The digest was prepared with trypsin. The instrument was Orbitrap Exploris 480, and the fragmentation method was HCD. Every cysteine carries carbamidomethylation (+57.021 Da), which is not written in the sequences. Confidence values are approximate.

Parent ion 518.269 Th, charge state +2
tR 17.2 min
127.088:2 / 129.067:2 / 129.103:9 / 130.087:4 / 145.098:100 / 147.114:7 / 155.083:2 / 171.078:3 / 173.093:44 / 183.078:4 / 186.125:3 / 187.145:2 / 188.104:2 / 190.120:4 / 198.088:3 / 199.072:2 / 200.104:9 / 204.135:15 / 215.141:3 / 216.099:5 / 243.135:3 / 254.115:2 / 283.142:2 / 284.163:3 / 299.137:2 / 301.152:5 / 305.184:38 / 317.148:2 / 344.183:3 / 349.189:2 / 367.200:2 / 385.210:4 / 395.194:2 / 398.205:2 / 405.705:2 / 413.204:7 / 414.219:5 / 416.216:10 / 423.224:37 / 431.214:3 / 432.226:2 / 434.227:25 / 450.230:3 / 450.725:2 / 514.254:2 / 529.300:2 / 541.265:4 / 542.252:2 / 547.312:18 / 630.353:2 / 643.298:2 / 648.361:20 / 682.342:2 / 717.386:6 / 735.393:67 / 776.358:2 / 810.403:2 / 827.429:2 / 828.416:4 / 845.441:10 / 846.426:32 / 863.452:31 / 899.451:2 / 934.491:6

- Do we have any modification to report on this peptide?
  None.

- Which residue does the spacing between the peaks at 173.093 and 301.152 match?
  Gap: 128.059 | Match: glutamine (Q) | Residue mass: 128.059

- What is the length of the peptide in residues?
  Peptide length = 10 residues.

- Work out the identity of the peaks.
    147.114 y1+
  204.135 y2+
  305.184 y3+
  434.227 y4+
  547.312 y5+
  648.361 y6+
  735.393 y7+
  863.452 y8+
  432.226 y8++
  934.491 y9+
  173.093 b2+
  301.152 b3+
  129.103 y1-H2O+
  130.087 y1-NH3+
  186.125 y2-H2O+
  416.216 y4-H2O+
  529.300 y5-H2O+
  630.353 y6-H2O+
  717.386 y7-H2O+
  845.441 y8-H2O+
  846.426 y8-NH3+
  423.224 y8-H2O++
  155.083 b2-H2O+
  283.142 b3-H2O+
  145.098 a2+
  187.145 internal TL-CO
  188.104 internal QS-CO
  198.088 internal QS-H2O
  200.104 internal AQ
  215.141 internal TL
  216.099 internal QS
  243.135 internal LE
  299.137 internal QST-H2O
  317.148 internal QST
  344.183 internal TLE
  431.214 internal STLE

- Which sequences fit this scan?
  1. TAQSTLETGK 99%

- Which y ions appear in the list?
  y1, y2, y3, y4, y5, y6, y7, y8 and y9.

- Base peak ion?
  Peak m/z 145.098 -> a2+: the first 2 residues (TA), charge 1+, minus CO.

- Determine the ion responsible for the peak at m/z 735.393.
  The peak at m/z 735.393 comes from y7+, that is, the last 7 residues (STLETGK), charge 1+.